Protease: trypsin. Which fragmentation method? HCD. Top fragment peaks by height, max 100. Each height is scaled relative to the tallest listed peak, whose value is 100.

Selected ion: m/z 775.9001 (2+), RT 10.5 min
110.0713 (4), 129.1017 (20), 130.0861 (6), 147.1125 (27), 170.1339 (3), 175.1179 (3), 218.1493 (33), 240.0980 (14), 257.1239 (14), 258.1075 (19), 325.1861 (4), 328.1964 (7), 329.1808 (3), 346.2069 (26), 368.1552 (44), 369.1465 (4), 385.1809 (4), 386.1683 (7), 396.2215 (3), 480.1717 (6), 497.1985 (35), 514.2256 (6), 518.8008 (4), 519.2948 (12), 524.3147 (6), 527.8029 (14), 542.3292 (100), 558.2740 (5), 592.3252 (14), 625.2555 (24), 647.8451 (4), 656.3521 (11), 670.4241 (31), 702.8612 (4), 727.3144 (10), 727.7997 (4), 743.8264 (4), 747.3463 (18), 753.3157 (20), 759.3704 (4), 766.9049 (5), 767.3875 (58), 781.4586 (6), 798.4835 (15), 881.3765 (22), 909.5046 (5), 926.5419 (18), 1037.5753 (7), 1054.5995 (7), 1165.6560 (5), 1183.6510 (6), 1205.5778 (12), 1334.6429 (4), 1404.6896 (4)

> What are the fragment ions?
- y5, 542.3292
- p-NH3 2+, 767.3875
- b3, 368.1552
- b4, 497.1985
- y2, 218.1493
- y6, 670.4241
- y1, 147.1125
- y3, 346.2069
- b5, 625.2555
- b7, 881.3765
- b6, 753.3157
- y1-H2O, 129.1017
- internal QE, 258.1075
- y8, 926.5419
- y7, 798.4835
- internal QQ, 257.1239
- b2, 240.0980
- y9 2+, 527.8029
- y10 2+, 592.3252
- y9-NH3 2+, 519.2948
- y11 2+, 656.3521
- y9, 1054.5995
- internal QQE, 386.1683
- y3-H2O, 328.1964
- y9-NH3, 1037.5753
- internal QQEQ, 514.2256
- y7-NH3, 781.4586
- y10, 1183.6510
- y1-NH3, 130.0861
- b4-NH3, 480.1717
- internal PVQ, 325.1861
- internal QQQ, 385.1809
- y11-NH3 2+, 647.8451
- b12, 1404.6896
- internal PVQA, 396.2215
- y3-NH3, 329.1808

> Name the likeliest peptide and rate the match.
(pyro)-QQQEQQQKPVQAK
Estimated probability: 99%
Runners-up: none in contention

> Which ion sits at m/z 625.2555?
The peak at m/z 625.2555 is b5: the first 5 residues (QQQEQ), charge 1+.